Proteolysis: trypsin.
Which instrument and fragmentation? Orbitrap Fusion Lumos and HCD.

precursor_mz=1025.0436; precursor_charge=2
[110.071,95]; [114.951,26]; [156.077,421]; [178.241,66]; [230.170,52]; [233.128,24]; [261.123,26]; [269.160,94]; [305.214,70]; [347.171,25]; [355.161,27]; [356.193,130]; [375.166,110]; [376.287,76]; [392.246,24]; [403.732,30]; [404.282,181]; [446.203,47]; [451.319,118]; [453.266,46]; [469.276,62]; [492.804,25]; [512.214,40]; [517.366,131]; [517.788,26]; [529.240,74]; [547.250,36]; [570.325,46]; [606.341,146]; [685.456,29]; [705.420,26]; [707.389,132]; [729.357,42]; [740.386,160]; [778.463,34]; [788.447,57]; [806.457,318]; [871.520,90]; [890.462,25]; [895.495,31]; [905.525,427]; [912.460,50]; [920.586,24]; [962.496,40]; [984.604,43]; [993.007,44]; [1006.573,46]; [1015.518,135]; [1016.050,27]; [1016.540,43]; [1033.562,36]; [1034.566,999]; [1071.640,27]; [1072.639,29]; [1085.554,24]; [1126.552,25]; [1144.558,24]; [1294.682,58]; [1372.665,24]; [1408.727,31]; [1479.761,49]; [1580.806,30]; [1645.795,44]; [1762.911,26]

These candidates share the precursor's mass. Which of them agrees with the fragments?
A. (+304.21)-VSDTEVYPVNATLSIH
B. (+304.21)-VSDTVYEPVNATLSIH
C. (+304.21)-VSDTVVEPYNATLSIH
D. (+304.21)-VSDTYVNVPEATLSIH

(+304.21)-VSDTVVEPYNATLSIH, choice C. Matching the b and y ions to the spectrum gives 13 for A, 14 for B, 18 for C and 12 for D.

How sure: secure
Peak annotations:
110.071  H immonium
156.077  y1
233.128  internal PY-CO
261.123  internal PY
269.160  y2
305.214  intact tag
356.193  y3
375.166  internal PYN
376.287  a1
404.282  b1
446.203  internal PYNA
469.276  y4
547.250  internal PYNAT
570.325  y5
606.341  b3
707.389  b4
778.463  a5
788.447  b5-H2O
806.457  b5
905.525  b6
1006.573  a7
1015.518  y9
1034.566  b7
1126.552  y10-H2O
1144.558  y10
1294.682  b9
1408.727  b10
1479.761  b11
1580.806  b12
1645.795  y15
1762.911  b14-H2O